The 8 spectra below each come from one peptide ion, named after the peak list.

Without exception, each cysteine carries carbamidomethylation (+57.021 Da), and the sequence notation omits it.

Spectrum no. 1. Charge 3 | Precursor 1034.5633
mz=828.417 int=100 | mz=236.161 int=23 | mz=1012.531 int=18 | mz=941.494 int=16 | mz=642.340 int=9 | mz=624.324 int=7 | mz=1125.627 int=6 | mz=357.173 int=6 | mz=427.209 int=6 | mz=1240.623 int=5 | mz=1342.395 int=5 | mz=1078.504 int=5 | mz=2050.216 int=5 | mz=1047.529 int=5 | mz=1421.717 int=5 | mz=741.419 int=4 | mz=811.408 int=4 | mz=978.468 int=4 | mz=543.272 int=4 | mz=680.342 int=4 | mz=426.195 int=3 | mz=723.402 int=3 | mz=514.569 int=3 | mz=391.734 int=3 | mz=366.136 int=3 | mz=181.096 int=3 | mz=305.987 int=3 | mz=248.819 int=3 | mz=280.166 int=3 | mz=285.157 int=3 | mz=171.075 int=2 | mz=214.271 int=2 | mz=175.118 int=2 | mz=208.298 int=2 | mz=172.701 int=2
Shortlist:
* EGAVSVVVPTLDVAAPTVGVDLALPGAEVEAR 0.90
Peaks accounted for:
175.118 y1+
828.417 y8+
941.494 y9+
1012.531 y10+
1125.627 y11+
1240.623 y12+
357.173 b4+
543.272 b6+
642.340 b7+
741.419 b8+
426.195 b5-H2O+
624.324 b7-H2O+
723.402 b8-H2O+

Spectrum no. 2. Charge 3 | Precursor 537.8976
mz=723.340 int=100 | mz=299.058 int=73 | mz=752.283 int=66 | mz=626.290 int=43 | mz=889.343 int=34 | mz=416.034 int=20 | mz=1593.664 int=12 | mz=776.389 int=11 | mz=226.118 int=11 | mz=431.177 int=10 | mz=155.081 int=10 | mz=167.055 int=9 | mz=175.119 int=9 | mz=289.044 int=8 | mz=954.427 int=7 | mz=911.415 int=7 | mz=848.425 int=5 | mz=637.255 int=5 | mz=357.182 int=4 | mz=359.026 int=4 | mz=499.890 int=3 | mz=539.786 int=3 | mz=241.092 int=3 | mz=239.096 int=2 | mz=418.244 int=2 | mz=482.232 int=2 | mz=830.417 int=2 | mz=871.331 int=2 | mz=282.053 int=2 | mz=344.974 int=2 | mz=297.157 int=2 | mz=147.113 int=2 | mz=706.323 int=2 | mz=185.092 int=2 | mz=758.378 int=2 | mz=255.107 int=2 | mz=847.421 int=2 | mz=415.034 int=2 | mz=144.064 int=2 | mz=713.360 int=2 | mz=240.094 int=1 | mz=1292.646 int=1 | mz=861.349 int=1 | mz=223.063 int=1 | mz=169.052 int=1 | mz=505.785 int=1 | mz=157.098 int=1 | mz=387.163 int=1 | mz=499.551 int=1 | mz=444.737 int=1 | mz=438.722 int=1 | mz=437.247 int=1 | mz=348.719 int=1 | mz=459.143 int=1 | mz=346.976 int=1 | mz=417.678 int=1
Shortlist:
* DRDYSDHPSGGSYR 0.99
Peaks accounted for:
175.119 y1+
482.232 y4+
626.290 y6+
723.340 y7+
499.551 y13+++
387.163 b3+
637.255 b5+
752.283 b6+
889.343 b7+
706.323 y7-NH3+
255.107 b2-NH3+
871.331 b7-H2O+
861.349 a7+
157.098 internal PS-CO
185.092 internal PS

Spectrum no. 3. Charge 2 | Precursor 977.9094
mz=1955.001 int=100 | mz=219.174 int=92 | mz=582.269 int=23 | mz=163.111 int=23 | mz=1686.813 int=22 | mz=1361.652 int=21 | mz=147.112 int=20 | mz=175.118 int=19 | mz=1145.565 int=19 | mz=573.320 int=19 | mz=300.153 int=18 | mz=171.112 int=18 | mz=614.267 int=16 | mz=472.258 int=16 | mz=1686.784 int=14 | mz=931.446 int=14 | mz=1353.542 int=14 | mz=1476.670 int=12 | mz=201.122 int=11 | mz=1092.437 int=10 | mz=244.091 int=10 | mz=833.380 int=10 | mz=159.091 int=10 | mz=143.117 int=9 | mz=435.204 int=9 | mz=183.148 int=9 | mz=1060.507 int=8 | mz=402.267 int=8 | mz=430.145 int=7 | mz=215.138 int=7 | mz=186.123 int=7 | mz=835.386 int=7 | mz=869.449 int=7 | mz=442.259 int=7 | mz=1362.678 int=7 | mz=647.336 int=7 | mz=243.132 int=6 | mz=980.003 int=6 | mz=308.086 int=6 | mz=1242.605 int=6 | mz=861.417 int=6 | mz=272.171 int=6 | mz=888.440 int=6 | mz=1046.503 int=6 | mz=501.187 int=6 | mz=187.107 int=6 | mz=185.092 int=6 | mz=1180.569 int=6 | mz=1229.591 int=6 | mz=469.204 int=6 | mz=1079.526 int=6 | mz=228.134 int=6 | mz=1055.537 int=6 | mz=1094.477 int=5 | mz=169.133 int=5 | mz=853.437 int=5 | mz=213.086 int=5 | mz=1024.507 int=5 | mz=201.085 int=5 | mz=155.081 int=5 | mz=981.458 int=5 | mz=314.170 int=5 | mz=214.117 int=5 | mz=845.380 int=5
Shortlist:
* EGGLNMNFMESYFCQK 0.90
Peaks accounted for:
147.112 y1+
435.204 y3+
582.269 y4+
1092.437 y8+
1353.542 y10+
244.091 b3+

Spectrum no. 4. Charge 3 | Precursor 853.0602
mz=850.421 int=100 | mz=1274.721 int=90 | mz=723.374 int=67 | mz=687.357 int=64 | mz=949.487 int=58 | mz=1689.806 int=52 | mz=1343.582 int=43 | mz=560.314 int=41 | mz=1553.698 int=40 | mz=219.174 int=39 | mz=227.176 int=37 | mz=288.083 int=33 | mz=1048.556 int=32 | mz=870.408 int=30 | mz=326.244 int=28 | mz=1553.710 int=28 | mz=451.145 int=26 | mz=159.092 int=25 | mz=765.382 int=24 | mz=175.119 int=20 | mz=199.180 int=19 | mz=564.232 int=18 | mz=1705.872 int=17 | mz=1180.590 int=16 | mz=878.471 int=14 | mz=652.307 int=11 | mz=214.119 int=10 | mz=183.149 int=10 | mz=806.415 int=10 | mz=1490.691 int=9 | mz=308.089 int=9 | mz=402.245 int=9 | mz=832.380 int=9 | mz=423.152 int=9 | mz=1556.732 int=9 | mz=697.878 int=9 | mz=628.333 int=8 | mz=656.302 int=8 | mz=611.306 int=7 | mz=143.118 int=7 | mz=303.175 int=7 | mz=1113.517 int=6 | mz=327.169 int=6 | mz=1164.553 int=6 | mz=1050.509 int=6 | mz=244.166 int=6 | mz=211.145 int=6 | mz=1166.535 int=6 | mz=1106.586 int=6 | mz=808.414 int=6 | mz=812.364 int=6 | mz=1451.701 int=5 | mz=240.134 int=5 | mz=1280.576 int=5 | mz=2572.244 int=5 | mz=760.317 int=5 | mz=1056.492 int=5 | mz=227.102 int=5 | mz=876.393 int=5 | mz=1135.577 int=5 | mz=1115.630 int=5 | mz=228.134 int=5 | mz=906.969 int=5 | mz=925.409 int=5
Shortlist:
* DGDYIVNVQPIDDGWM(ox)YGTVQR 0.99
Peaks accounted for:
175.119 y1+
303.175 y2+
402.245 y3+
560.314 y5+
723.374 y6+
870.408 y7+
1056.492 y8+
1113.517 y9+
1343.582 y11+
1553.710 y13+
288.083 b3+
451.145 b4+
564.232 b5+
876.393 b8+
806.415 y7-CH4SO+
832.380 y14-H2O++
760.317 b7-NH3+
423.152 a4+
159.092 imm. W

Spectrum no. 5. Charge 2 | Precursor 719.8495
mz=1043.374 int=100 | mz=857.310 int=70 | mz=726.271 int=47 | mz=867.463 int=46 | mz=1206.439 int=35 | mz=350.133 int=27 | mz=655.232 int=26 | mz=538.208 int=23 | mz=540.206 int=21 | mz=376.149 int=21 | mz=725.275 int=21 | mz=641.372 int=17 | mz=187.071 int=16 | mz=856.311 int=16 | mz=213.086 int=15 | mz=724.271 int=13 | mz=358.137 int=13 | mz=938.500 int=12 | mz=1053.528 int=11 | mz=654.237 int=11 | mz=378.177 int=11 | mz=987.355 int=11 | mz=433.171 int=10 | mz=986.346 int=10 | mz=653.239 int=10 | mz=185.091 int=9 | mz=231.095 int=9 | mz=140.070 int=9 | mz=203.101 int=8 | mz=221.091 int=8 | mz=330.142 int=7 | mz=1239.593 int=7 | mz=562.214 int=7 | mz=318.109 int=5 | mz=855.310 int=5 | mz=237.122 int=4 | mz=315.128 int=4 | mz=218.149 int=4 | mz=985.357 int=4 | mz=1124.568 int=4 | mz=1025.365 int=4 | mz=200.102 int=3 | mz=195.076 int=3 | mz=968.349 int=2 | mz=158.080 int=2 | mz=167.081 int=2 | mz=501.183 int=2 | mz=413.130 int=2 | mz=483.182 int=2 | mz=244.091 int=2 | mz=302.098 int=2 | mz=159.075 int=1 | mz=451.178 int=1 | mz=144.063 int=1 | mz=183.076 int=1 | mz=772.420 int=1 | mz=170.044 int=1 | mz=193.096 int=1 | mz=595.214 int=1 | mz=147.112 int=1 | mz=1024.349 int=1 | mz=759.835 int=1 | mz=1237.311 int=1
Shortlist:
* AQDADAPEPGLQAR 0.90
Peaks accounted for:
641.372 y6+
867.463 y8+
938.500 y9+
1053.528 y10+
1124.568 y11+
1239.593 y12+
200.102 b2+
315.128 b3+
183.076 b2-NH3+
483.182 b5-H2O+

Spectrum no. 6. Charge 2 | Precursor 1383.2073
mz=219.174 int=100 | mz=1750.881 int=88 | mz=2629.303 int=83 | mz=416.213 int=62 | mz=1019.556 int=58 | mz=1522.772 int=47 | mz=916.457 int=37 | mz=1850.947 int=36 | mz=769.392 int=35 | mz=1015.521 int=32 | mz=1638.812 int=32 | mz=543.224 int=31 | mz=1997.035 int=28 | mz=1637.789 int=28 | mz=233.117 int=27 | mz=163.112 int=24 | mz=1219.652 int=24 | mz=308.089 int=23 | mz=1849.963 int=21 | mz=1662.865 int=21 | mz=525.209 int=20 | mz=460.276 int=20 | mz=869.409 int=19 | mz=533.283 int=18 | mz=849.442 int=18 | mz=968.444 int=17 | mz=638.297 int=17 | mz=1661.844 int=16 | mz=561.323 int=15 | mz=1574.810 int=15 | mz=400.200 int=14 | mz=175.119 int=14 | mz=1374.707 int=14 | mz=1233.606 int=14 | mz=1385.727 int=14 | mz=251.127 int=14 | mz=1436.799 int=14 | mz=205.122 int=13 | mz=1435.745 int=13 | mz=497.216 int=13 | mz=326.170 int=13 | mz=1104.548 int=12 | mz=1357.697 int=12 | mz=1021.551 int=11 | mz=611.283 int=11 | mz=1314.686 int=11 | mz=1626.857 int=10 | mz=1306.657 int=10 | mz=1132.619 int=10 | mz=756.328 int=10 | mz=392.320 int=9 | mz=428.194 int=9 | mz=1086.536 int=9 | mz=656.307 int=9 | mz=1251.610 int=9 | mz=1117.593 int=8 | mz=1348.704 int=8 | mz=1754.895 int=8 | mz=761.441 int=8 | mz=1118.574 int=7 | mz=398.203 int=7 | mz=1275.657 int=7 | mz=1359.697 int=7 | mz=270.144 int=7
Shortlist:
* CGPIDLLFVLDSSESIGLQNFEIAK 0.99
Peaks accounted for:
460.276 y4+
849.442 y7+
1019.556 y9+
1132.619 y10+
1219.652 y11+
1348.704 y12+
1435.745 y13+
1522.772 y14+
1637.789 y15+
1750.881 y16+
1849.963 y17+
1997.035 y18+
428.194 b4+
543.224 b5+
656.307 b6+
769.392 b7+
916.457 b8+
1015.521 b9+
525.209 b5-H2O+
638.297 b6-H2O+
400.200 a4+
1374.707 p-NH3++
326.170 internal PID

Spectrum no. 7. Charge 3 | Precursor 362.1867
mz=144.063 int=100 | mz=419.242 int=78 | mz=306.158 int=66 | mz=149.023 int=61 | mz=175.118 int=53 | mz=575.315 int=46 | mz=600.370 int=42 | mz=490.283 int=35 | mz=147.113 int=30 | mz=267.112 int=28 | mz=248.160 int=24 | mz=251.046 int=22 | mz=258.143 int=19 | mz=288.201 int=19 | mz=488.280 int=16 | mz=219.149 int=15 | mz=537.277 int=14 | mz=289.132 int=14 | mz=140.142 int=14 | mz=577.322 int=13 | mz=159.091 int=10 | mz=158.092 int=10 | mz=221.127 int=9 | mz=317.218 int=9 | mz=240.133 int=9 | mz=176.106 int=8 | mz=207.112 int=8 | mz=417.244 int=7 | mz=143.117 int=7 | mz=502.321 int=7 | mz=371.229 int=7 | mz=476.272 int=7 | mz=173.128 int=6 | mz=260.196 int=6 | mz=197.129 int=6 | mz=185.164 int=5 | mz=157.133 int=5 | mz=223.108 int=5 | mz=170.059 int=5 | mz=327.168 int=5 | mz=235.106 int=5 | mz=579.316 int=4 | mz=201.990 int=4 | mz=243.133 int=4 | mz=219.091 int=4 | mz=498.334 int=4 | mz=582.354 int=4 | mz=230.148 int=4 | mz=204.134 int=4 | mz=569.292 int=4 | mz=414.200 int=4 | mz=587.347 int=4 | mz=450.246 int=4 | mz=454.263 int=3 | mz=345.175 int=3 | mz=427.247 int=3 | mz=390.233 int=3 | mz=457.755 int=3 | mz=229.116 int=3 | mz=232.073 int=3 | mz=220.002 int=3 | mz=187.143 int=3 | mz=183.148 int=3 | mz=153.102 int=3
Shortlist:
* KESYSALMR 0.99
Peaks accounted for:
175.118 y1+
306.158 y2+
419.242 y3+
490.283 y4+
258.143 b2+
345.175 b3+
158.092 y1-NH3+
289.132 y2-NH3+
240.133 b2-H2O+
327.168 b3-H2O+
230.148 a2+

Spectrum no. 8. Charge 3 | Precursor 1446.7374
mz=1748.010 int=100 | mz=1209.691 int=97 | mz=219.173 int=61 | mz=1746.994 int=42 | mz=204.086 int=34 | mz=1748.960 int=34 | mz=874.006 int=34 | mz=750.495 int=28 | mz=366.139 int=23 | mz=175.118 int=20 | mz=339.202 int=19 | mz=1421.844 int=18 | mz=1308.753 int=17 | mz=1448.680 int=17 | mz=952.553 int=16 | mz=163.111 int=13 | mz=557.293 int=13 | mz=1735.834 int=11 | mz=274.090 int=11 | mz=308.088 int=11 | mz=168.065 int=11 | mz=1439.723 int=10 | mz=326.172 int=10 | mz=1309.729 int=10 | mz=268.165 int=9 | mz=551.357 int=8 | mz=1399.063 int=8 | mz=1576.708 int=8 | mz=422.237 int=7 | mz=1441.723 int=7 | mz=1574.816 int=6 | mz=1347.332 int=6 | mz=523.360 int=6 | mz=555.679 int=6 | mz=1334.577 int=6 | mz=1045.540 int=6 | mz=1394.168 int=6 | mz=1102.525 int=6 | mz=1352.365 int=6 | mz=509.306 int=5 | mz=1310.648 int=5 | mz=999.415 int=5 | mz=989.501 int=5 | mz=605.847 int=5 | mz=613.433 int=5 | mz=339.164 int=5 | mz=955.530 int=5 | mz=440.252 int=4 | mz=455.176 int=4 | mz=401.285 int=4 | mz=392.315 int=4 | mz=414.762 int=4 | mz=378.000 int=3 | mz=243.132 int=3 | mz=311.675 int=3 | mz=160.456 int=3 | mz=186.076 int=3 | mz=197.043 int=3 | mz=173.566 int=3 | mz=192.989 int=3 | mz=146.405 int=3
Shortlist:
* LGLPGLATFGYSLSGQM(ox)DVDENFYPDLLVGSLSDHIVLLR 0.90
Peaks accounted for:
175.118 y1+
401.285 y3+
613.433 y5+
750.495 y6+
952.553 y8+
1209.691 y11+
1308.753 y12+
1421.844 y13+
1746.994 y16+
874.006 y16++
955.530 y17++
551.357 b6+
523.360 a6+
268.165 internal GLP
326.172 internal PDL
339.202 internal PGLA
440.252 internal PGLAT

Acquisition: The sample is from Homo sapiens. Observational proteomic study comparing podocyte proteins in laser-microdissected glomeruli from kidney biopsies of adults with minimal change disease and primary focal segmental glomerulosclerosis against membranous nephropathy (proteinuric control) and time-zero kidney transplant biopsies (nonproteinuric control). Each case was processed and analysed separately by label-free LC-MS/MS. FFPE kidney sections on PEN slides, deparaffinized; glomeruli laser-microdissected; proteins extracted by heating at 98°C in Tris/zwittergent, reduced with TCEP, alkylated with iodoacetamide, digested with trypsin/LysC; label-free LC-MS/MS on Q Exactive. Digestion protease: trypsin. Measurements were performed with Q Exactive as the instrument.